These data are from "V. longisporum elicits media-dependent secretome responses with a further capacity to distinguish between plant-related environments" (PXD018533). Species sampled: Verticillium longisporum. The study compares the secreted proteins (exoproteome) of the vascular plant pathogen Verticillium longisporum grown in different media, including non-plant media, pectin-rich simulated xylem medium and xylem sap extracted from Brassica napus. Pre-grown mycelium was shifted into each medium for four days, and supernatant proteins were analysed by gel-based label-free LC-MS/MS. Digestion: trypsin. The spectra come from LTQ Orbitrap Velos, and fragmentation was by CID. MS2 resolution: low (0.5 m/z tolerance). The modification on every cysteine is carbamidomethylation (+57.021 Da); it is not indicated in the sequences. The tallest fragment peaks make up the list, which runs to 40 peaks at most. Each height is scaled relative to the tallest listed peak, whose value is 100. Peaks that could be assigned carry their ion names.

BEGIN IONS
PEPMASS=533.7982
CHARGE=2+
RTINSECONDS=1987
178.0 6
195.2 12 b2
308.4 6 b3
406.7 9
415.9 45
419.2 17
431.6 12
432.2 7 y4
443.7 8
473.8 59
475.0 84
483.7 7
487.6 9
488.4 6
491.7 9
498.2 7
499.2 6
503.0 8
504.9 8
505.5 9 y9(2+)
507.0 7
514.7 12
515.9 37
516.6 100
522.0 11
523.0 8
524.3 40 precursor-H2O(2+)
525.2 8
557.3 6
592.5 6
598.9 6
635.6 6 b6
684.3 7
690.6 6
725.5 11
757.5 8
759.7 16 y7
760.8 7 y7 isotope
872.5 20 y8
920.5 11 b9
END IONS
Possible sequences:
* GHLDVLIGDK (0.90)
PTMs: none
Formula: C47H79N13O15
Mass error: -0.0 ppm
Share of listed intensity explained: 20%
Bond coverage: 5 of 9
Residues the ladder does not order: D4-L6, I7-D9